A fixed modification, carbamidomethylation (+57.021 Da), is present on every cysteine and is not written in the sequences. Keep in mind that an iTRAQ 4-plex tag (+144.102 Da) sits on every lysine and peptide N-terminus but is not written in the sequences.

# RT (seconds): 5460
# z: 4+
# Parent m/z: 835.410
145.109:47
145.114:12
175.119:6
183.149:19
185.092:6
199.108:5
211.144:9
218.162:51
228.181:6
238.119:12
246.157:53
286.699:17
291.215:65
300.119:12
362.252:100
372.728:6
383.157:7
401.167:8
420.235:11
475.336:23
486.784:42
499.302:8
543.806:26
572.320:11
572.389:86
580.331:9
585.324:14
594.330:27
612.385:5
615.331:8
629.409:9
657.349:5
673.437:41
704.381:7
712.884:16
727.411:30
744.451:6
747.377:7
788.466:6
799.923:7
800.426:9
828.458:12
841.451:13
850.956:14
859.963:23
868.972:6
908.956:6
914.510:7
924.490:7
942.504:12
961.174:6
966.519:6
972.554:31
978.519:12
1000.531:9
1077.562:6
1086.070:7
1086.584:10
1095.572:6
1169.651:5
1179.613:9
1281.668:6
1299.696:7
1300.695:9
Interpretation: TPEKLDNTPAS[+79.9663]PPRS[+79.9663]PTEPSDTPIAK
Confidence: 0.55
Close rivals: TPEKLDNT[+79.9663]PASPPRS[+79.9663]PTEPSDTPIAK (prob. 0.30); TPEKLDNTPAS[+79.9663]PPRSPTEPS[+79.9663]DTPIAK (prob. 0.10)
The fragments leave the site open.
Measured neutral mass: 3337.611 Da
Peak assignments (first sequence): 145.109 tag ion | 183.149 int PI-28 | 185.092 int PS | 199.108 int TP | 211.144 int PI | 218.162 a1 | 246.157 b1 | 286.699 y4^2 | 291.215 y1 | 300.119 int PSD | 362.252 y2 | 372.728 b4^2 | 401.167 int PSDT | 475.336 y3 | 486.784 b6^2 | 499.302 int PEK | 543.806 b7^2 | 572.389 y4 | 585.324 b8-18^2 | 594.330 b8^2 | 612.385 int PEKL | 673.437 y5 | 712.884 b11-98^2 | 727.411 int PEKLD | 744.451 b4 | 788.466 y6 | 841.451 int PEKLDN | 859.963 y15-98^2 | 908.956 y15^2 | 972.554 b6 | 1169.651 b8-18 | 1299.696 y11 | 1300.695 y11 iso1

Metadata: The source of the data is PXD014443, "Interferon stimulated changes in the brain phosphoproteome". The sample originates from Mus musculus. Sample conditions: material: primary astrocytes; extract: singly phosphorylated peptides; fraction: 2. Digest: trypsin. MS/MS acquired on Q Exactive.